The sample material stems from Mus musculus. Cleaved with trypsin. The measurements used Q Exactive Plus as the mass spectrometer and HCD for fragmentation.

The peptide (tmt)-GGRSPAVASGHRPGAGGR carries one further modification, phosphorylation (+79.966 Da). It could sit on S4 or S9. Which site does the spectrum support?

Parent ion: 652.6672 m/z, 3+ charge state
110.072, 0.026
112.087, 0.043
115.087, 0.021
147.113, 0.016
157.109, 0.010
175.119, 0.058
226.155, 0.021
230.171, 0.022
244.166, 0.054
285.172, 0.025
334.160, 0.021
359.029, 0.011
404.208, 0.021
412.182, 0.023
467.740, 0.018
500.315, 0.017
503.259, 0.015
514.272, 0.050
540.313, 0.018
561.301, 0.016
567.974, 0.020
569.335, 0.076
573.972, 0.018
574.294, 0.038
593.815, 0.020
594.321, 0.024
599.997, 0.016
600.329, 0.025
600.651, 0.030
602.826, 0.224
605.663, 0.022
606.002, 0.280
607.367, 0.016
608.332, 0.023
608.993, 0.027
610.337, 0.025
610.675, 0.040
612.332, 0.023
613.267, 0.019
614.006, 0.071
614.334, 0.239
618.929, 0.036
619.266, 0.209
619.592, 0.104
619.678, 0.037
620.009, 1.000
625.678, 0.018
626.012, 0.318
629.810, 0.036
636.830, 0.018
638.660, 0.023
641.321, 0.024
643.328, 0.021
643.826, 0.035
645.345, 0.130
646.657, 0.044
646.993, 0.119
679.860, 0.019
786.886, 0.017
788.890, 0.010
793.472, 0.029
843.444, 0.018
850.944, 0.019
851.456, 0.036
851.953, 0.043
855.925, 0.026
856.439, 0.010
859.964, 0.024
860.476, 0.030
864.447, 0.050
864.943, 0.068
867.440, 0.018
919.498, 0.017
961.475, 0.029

The assignment to S4 agrees with b4²⁺ at 334.160, b7²⁺ at 467.740 and y14²⁺ at 645.345, while the assignment to S9 does not. S4 is the modified position, so the peptide reads (tmt)-GGRS(ph)PAVASGHRPGAGGR.

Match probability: 99%
Assignments:
* 110.072 = Imm-H
* 112.087 = Imm-R-NH3
* 157.109 = y1-H2O
* 175.119 = y1
* 230.171 = tag ion
* 285.172 = b4-H3PO4²⁺
* 334.160 = b4²⁺
* 467.740 = b7²⁺
* 500.315 = b3
* 503.259 = b8²⁺
* 514.272 = y6
* 561.301 = y12²⁺
* 569.335 = b4-H3PO4
* 620.009 = precursor-H3PO4³⁺
* 636.830 = y14-NH3²⁺
* 645.345 = y14²⁺
* 646.993 = precursor-NH3³⁺
* 679.860 = y15-H3PO4²⁺